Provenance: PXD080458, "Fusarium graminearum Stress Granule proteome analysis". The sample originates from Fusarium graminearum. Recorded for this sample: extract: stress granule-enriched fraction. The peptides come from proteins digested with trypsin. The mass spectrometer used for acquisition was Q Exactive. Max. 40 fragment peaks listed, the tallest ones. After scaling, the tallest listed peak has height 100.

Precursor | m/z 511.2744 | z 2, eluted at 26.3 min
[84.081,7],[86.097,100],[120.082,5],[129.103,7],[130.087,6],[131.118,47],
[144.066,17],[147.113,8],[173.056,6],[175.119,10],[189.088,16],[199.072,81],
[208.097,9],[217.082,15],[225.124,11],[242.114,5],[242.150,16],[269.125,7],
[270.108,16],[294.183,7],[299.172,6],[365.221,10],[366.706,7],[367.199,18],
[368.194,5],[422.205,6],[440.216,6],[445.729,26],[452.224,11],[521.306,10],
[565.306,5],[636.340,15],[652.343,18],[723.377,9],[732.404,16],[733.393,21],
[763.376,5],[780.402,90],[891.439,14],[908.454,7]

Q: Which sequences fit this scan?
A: LQGASLNYR - 99%

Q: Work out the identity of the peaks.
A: {"175.12": "y1", "452.22": "y3", "565.31": "y4", "652.34": "y5", "723.38": "y6", "780.40": "y7", "908.45": "y8", "242.15": "b2", "299.17": "b3", "763.38": "y7-NH3", "891.44": "y8-NH3", "445.73": "y8-H2O²⁺", "225.12": "b2-NH3", "440.22": "b5-NH3", "86.10": "imm. L/I"}

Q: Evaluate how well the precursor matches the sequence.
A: Calculated m/z: 511.2749; error: -1.0 ppm.